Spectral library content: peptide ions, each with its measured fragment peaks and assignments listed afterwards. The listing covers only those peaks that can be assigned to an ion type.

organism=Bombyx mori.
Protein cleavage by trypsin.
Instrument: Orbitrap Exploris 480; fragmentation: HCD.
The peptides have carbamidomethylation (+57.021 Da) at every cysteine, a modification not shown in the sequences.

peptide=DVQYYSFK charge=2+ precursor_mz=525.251
187.11	100 a(2)
136.08	29 Imm-Y
120.08	24 Imm-F
147.11	22 y(1)
129.10	20 y(1)-H2O
381.21	19 y(3)
818.38	18 y(6)-NH3
707.34	15 y(5)
544.28	15 y(4)
294.18	14 y(2)
835.40	13 y(6)
215.10	12 b(2)
130.09	12 y(1)-NH3
409.20	8 y(6)-H2O++
817.39	5 y(6)-H2O
264.13	5 internal QY-CO
292.13	5 internal QY
343.16	4 b(3)
299.14	3 internal YY-CO
327.13	3 internal YY
228.13	3 internal VQ
414.17	3 internal YYS
Confidence: 99%